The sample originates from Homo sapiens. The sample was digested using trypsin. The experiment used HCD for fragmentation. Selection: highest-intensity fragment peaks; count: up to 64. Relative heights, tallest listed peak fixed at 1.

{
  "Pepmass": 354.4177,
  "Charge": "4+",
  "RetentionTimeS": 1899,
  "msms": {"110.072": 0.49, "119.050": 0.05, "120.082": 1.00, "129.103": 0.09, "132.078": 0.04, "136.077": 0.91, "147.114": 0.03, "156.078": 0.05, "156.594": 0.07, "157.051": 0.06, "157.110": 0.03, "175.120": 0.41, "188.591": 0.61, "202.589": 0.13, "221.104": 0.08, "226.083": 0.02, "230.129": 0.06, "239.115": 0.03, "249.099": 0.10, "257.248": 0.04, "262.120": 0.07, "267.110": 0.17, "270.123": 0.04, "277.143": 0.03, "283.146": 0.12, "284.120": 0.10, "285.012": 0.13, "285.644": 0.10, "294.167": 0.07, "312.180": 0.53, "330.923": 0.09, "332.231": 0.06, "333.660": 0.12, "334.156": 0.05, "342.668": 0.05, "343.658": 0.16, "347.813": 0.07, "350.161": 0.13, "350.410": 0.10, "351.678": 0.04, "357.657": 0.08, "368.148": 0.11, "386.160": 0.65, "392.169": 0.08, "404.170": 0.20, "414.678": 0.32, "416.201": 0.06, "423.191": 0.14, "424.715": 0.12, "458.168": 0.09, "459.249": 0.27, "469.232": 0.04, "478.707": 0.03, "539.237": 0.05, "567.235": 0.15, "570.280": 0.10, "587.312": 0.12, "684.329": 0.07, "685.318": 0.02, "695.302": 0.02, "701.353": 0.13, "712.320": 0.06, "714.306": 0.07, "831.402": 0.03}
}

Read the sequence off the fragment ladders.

The precursor sits at m/z 354.4177 with charge 4+, so the neutral mass is 1413.642 Da.

y ions: C-terminus first, starting mass water plus a proton (19.018):
y1 175.120: +156.102 = R
y2 312.180: +137.060 = H
y3 459.249: +147.069 = F
y4 587.312: +128.063 = Q
y5 701.353: +114.041 = N
Delta mass, final y ion to intact peptide (MH+): 713.30 = a gap (residues unknown)

With a proton (1.007) as the starting point, the b ladder from the N-terminus reads:
b2 267.110: +266.103 = tentatively E + H, order unknown
b3 404.170: +137.060 = H
b4 567.235: +163.065 = Y
b5 714.306: +147.071 = F

Putting the steps together: [266.103 Da]HYFNQFHR. This is not a full sequence.

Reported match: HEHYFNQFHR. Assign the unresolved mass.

HE weighs 266.102, for the gap of 266.103.
The whole peptide comes to 1413.633 Da, against 1413.642 measured.

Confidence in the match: very strong
Annotation: 110.072 (H immonium); 120.082 (F immonium); 136.077 (Y immonium); 156.594 (y(2)^2+); 157.110 (y(1)-18); 175.120 (y(1)); 202.589 (b(3)^2+); 230.129 (y(3)^2+); 239.115 (a(2)); 249.099 (b(2)-18); 262.120 (internal FN); 267.110 (b(2)); 284.120 (b(4)^2+); 285.644 (y(4)-17^2+); 294.167 (y(2)-18); 312.180 (y(2)); 342.668 (y(5)-17^2+); 350.161 (precursor-17^4+); 350.410 (precursor-17^4+ isotope); 357.657 (b(5)^2+); 386.160 (b(3)-18); 404.170 (b(3)); 414.678 (b(6)^2+); 416.201 (y(6)-17^2+); 424.715 (y(6)^2+); 459.249 (y(3)); 478.707 (b(7)^2+); 539.237 (a(4)); 567.235 (b(4)); 570.280 (y(4)-17); 587.312 (y(4)); 684.329 (y(5)-17); 701.353 (y(5)); 714.306 (b(5)); 831.402 (y(6)-17)